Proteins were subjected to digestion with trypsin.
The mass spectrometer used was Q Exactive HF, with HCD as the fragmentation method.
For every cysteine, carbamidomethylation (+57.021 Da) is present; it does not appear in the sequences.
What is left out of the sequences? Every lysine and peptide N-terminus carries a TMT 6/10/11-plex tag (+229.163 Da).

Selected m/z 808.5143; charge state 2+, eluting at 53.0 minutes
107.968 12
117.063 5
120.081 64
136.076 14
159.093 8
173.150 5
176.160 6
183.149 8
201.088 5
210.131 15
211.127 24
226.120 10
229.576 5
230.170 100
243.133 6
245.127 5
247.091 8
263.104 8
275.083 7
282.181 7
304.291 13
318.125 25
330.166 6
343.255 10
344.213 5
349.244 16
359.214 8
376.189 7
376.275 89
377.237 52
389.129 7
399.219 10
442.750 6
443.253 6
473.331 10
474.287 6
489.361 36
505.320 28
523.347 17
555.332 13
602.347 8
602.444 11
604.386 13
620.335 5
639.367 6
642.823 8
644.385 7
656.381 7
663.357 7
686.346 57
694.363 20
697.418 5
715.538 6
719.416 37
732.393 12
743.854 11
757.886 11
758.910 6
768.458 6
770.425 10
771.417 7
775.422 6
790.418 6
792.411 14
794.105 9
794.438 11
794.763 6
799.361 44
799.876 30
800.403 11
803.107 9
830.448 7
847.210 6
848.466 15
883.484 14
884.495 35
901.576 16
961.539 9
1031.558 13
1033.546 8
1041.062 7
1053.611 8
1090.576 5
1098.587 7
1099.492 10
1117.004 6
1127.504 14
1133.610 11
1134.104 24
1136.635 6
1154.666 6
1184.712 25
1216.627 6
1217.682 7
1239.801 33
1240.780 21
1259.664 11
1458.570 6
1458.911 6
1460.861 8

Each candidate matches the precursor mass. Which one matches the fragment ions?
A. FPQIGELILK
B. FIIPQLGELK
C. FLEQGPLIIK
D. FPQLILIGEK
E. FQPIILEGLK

Best fit: A

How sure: 99%
Annotation: y1 at 376.28, y2 at 489.36, y3 at 602.44, y4 at 715.54, y6 at 901.58, y9 at 1239.80, b1 at 377.24, b2 at 474.29, b3 at 602.35, b4-H2O at 697.42, b6-H2O at 883.48, a1 at 349.24, imm(F) at 120.08, intact tag at 230.17